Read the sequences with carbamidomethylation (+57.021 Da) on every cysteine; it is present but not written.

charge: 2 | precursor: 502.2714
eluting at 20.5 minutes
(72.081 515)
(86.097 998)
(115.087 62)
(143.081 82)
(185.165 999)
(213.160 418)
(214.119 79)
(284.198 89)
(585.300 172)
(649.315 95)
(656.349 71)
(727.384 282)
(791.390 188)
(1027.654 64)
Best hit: LVAAAM[+15.9949]ANAR (confidence 90%)
PTMs: oxidation on M6
Calculated mass: 1002.5280 Da
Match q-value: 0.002
Neutral mass: 1002.528 Da
Annotation:
(72.081 515) imm. V
(86.097 998) imm. L/I
(115.087 62) int. AA-CO
(143.081 82) int. AA
(185.165 999) a2
(213.160 418) b2
(214.119 79) int. AAA
(284.198 89) b3
(585.300 172) unassigned
(649.315 95) y6
(656.349 71) y7-CH4SO
(727.384 282) y8-CH4SO
(791.390 188) y8
(1027.654 64) unassigned

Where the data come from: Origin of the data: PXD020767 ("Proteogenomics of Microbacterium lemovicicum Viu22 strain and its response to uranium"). The sample derives from Microbacterium sp. LEw-1055. Sample details: strain: Viu22. The protein sample was treated with trypsin for digestion. Run on Q Exactive HF.